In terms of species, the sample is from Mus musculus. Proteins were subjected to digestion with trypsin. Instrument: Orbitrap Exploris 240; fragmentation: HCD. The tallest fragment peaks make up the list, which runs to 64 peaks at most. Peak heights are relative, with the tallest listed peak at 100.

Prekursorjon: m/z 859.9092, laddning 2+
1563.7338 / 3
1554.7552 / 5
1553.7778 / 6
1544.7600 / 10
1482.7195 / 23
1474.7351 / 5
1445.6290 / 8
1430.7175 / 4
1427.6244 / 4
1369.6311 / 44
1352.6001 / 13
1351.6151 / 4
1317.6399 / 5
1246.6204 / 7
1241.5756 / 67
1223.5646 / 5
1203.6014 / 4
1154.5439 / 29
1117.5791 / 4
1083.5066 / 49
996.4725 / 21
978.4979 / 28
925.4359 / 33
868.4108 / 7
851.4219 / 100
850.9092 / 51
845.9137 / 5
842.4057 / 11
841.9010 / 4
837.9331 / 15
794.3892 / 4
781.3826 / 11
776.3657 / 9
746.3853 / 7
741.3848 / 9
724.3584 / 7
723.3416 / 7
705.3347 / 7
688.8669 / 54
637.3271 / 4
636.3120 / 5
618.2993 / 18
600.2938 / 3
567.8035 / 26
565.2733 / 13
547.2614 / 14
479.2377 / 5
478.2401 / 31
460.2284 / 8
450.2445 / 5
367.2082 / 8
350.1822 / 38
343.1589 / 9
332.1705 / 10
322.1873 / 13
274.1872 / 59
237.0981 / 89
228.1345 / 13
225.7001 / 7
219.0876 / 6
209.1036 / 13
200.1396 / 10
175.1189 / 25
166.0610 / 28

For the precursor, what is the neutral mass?
The expression (m/z − 1.00728) × 2 evaluates to 1717.804 Da.

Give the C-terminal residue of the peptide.
The residue is arginine (R).

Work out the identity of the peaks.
{"166.0610": "b1", "175.1189": "y1", "209.1036": "a2", "219.0876": "b2-18", "237.0981": "b2", "274.1872": "y2", "322.1873": "a3", "332.1705": "b3-18", "350.1822": "b3", "450.2445": "a4", "460.2284": "b4-18", "478.2401": "b4", "547.2614": "b5-18", "565.2733": "b5", "618.2993": "b6-18", "636.3120": "b6", "637.3271": "y5", "705.3347": "b7-18", "723.3416": "b7", "724.3584": "y6", "776.3657": "b8-18", "781.3826": "y7", "850.9092": "prec-18^2+", "868.4108": "y8", "925.4359": "y9", "996.4725": "y10", "1083.5066": "y11", "1154.5439": "y12", "1223.5646": "y13-18", "1241.5756": "y13", "1351.6151": "y14-18", "1352.6001": "y14-17", "1369.6311": "y14", "1427.6244": "b15-18", "1445.6290": "b15", "1482.7195": "y15"}

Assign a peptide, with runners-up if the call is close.
[Formyl]-HALQSASAGSGSFTDVR
How sure: 90%
Other possibilities: none